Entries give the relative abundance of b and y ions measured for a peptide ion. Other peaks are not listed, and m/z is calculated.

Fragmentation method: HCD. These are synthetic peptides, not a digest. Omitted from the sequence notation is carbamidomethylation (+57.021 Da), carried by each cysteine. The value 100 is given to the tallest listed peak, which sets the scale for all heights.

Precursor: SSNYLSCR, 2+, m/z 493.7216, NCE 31
| 175.071 | 28 | (b2)
| 175.119 | 39 | (y1)
| 268.136 | 3 | (y4 2+)
| 289.114 | 20 | (b3)
| 335.150 | 11 | (y2)
| 406.690 | 2 | (y6 2+)
| 422.182 | 100 | (y3)
| 452.178 | 6 | (b4)
| 535.266 | 94 | (y4)
| 565.262 | 1 | (b5)
| 652.294 | 1 | (b6)
| 698.329 | 53 | (y5)
| 812.372 | 38 | (y6)
| 899.404 | 4 | (y7)

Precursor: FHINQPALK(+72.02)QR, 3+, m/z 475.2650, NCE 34
| 175.119 | 32 | (y1)
| 252.150 | 7 | (y3 2+)
| 256.634 | 8 | (b4 2+)
| 285.135 | 42 | (b2)
| 303.178 | 21 | (y2)
| 308.692 | 5 | (y4 2+)
| 320.664 | 6 | (b5 2+)
| 369.190 | 2 | (b6 2+)
| 392.737 | 12 | (y6 2+)
| 398.219 | 23 | (b3)
| 503.294 | 71 | (y3)
| 512.262 | 18 | (b4)
| 616.378 | 100 | (y4)
| 640.320 | 59 | (b5)
| 687.415 | 30 | (y5)
| 784.468 | 29 | (y6)
| 808.410 | 2 | (b7)
| 921.494 | 1 | (b8)

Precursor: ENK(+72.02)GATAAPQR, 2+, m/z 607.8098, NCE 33
| 175.119 | 12 | (y1)
| 244.093 | 5 | (b2)
| 303.178 | 3 | (y2)
| 400.230 | 51 | (y3)
| 444.209 | 13 | (b3)
| 471.267 | 29 | (y4)
| 486.267 | 6 | (y9 2+)
| 542.305 | 35 | (y5)
| 643.352 | 56 | (y6)
| 714.389 | 28 | (y7)
| 744.352 | 2 | (b7)
| 771.411 | 100 | (y8)
| 971.527 | 17 | (y9)

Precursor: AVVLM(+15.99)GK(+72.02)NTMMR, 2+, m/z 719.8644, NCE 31
| 171.113 | 92 | (b2)
| 175.119 | 26 | (y1)
| 270.181 | 70 | (b3)
| 306.159 | 15 | (y2)
| 383.265 | 17 | (b4)
| 426.707 | 1 | (y6 2+)
| 437.200 | 12 | (y3)
| 455.218 | 2 | (y7 2+)
| 528.735 | 17 | (y8 2+)
| 530.301 | 4 | (b5)
| 538.248 | 12 | (y4)
| 585.277 | 22 | (y9 2+)
| 587.322 | 3 | (b6)
| 634.812 | 4 | (y10 2+)
| 652.291 | 31 | (y5)
| 684.346 | 1 | (y11 2+)
| 787.438 | 2 | (b7)
| 852.407 | 13 | (y6)
| 909.428 | 100 | (y7)
| 1056.464 | 46 | (y8)
| 1169.548 | 28 | (y9)
| 1268.616 | 5 | (y10)
| 1367.684 | 1 | (y11)

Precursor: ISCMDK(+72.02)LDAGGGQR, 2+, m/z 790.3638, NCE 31
| 175.119 | 86 | (y1)
| 201.123 | 22 | (b2)
| 303.178 | 30 | (y2)
| 360.199 | 12 | (y3)
| 361.154 | 11 | (b3)
| 417.220 | 35 | (y4)
| 474.242 | 73 | (y5)
| 545.279 | 84 | (y6)
| 660.306 | 100 | (y7)
| 773.390 | 84 | (y8)
| 973.506 | 12 | (y9)
| 1088.533 | 48 | (y10)
| 1163.507 | 2 | (b10)
| 1219.574 | 16 | (y11)
| 1220.529 | 1 | (b11)

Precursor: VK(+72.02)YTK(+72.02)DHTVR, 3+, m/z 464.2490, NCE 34
| 175.119 | 35 | (y1)
| 256.651 | 10 | (y4 2+)
| 274.187 | 16 | (y2)
| 300.192 | 29 | (b2)
| 314.164 | 3 | (y5 2+)
| 375.235 | 39 | (y3)
| 414.222 | 36 | (y6 2+)
| 463.255 | 3 | (b3)
| 464.746 | 84 | (y7 2+)
| 512.294 | 93 | (y4)
| 546.278 | 66 | (y8 2+)
| 564.303 | 1 | (b4)
| 627.321 | 81 | (y5)
| 646.336 | 28 | (y9 2+)
| 827.437 | 76 | (y6)
| 928.485 | 100 | (y7)
| 1091.548 | 26 | (y8)
| 1117.552 | 1 | (b8)

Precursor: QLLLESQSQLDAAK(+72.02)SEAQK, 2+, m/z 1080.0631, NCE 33
| 147.113 | 15 | (y1)
| 242.150 | 85 | (b2)
| 275.171 | 10 | (y2)
| 346.208 | 26 | (y3)
| 355.234 | 100 | (b3)
| 468.318 | 10 | (b4)
| 475.251 | 21 | (y4)
| 562.283 | 77 | (y5)
| 597.361 | 7 | (b5)
| 684.393 | 6 | (b6)
| 762.399 | 53 | (y6)
| 833.436 | 39 | (y7)
| 904.473 | 41 | (y8)
| 1019.500 | 51 | (y9)
| 1132.584 | 40 | (y10)
| 1260.643 | 20 | (y11)
| 1347.675 | 48 | (y12)
| 1475.734 | 10 | (y13)
| 1562.766 | 44 | (y14)
| 1691.808 | 25 | (y15)
| 1804.892 | 9 | (y16)
| 1917.976 | 6 | (y17)

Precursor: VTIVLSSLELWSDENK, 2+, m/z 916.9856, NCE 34
| 147.113 | 5 | (y1)
| 201.123 | 4 | (b2)
| 261.156 | 2 | (y2)
| 314.207 | 84 | (b3)
| 413.276 | 34 | (b4)
| 613.392 | 6 | (b6)
| 867.451 | 5 | (y15 2+)
| 1220.579 | 100 | (y10)
| 1420.695 | 80 | (y12)
| 1519.764 | 80 | (y13)

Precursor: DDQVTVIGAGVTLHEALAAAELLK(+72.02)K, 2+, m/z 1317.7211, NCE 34
| 147.113 | 14 | (y1)
| 231.061 | 22 | (b2)
| 347.229 | 53 | (y2)
| 359.120 | 100 | (b3)
| 458.188 | 43 | (b4)
| 460.313 | 25 | (y3)
| 559.236 | 53 | (b5)
| 573.397 | 25 | (y4)
| 658.304 | 16 | (b6)
| 771.388 | 11 | (b7)
| 773.477 | 9 | (y6)
| 844.514 | 16 | (y7)
| 915.551 | 20 | (y8)
| 989.073 | 9 | (y19 2+)
| 1028.635 | 9 | (y9)
| 1038.607 | 10 | (y20 2+)
| 1099.672 | 21 | (y10)
| 1228.715 | 21 | (y11)
| 1365.774 | 24 | (y12)
| 1478.858 | 11 | (y13)
| 1579.905 | 25 | (y14)
| 1735.995 | 22 | (y16)
| 1864.054 | 38 | (y18)
| 1977.138 | 11 | (y19)